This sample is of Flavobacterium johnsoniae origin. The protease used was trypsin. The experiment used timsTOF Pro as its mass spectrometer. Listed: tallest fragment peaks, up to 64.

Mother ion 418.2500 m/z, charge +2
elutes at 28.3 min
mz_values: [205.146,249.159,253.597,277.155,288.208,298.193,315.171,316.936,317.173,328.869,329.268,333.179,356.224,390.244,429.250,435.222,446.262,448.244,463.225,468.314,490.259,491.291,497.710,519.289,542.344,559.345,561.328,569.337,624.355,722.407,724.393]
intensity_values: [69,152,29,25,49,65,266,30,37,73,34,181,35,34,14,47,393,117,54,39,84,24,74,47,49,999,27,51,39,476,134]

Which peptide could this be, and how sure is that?
#1 LYIIEGK | 0.85

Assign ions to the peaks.
249.159 [a2]; 277.155 [b2]; 315.171 [y3-H2O]; 333.179 [y3]; 390.244 [b3]; 446.262 [y4]; 559.345 [y5]; 722.407 [y6]

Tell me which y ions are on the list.
y3, y4, y5 and y6.